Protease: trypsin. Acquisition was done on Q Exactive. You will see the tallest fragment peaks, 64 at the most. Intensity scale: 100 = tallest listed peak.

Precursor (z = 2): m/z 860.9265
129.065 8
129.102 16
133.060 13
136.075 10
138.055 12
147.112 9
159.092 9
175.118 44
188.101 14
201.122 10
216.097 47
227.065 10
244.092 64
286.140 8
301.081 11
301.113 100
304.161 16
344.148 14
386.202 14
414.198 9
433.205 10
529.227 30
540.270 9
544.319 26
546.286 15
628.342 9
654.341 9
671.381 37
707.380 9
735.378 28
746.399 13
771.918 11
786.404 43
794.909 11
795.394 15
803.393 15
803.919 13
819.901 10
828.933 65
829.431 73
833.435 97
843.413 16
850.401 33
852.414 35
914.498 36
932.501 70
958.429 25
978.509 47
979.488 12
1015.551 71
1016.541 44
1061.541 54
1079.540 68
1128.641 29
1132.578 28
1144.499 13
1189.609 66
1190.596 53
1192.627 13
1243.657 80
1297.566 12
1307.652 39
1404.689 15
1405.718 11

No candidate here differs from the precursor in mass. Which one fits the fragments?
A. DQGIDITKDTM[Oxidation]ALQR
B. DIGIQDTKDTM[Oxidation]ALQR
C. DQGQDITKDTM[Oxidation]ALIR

It is A, DQGIDITKDTM[Oxidation]ALQR. The b and y ion matches total 13 for A, 7 for B and 3 for C.

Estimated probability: 99%
Ion assignments:
y(1) 175.118
a(2) 216.097
b(2)-NH3 227.065
b(2) 244.092
internal GID 286.140
b(3) 301.113
a(4) 386.202
b(4) 414.198
b(5) 529.227
y(9)^2 540.270
y(11)^2 654.341
y(6)-CH4SO 671.381
y(6) 735.378
y(7)-CH4SO 786.404
y(14)-NH3^2 794.909
p-CH4SO^2 828.933
p-CH4SO^2 iso1 829.431
y(7) 850.401
p-NH3^2 852.414
y(8)-CH4SO 914.498
y(8) 978.509
y(9)-CH4SO 1015.551
y(9)-H2O 1061.541
y(9) 1079.540
y(10) 1192.627
y(11)-CH4SO 1243.657
y(11) 1307.652